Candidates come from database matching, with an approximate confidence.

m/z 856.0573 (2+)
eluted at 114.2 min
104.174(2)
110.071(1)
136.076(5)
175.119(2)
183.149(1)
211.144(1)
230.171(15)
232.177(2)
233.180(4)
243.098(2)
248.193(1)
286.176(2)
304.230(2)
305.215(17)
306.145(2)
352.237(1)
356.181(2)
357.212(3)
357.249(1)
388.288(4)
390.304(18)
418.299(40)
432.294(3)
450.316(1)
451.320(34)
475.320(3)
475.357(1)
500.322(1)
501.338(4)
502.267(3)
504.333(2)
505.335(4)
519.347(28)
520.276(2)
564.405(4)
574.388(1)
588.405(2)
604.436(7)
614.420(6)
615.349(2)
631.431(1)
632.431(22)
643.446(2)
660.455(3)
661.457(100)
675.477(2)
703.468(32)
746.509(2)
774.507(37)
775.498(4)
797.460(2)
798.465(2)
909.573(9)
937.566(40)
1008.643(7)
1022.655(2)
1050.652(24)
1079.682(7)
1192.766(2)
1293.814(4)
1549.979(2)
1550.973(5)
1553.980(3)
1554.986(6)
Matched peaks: y1 +K[TMTpro] = 451.320; y2 +L = 564.405; y3 +P = 661.457; y6 +AYL = 1008.643; y7 +A = 1079.682; y8 +I = 1192.766; y9 +T = 1293.814; b1 +[TMTpro]-I = 418.299; b2 +T = 519.347; b3 +I = 632.431; b4 +A = 703.468; b5 +A = 774.507; b6 +Y = 937.566; b7 +L = 1050.652; y3-H2O = 643.446; b2-H2O = 501.338; b3-H2O = 614.420; a1 = 390.304; a3 = 604.436; a4 = 675.477; a5 = 746.509; a6 = 909.573; a7 = 1022.655; int. LP-CO = 183.149; int. LP = 211.144; int. TIA = 286.176; int. AAY = 306.145; int. TIAA = 357.212; immonium Y = 136.076; tag ion = 305.215
Putative IDs:
* [TMTpro]-ITIAAYLPLK[TMTpro] [0.99]
Modified residues: a TMTpro tag on the N-terminus and a TMTpro tag on K10; Formula: C70[13C]14H141N13[15N]4O19; Error: +3.5 ppm; Share of listed intensity explained: 83%; Bonds covered: 9 of 9; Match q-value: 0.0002; Source protein: Nuclear pore membrane glycoprotein 210 (NUP210, Q8TEM1); Protein positions: 635-644; Protein's organism: Homo sapiens; Measured neutral mass: 1710.100 Da; Order not shown by the fragments: none

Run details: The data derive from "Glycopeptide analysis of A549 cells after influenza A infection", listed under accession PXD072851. Experimental condition: organism: Homo sapiens; influenza A virus; strain: A549; material: cells; fraction: F14. enzyme=trypsin. Fragmentation type: HCD.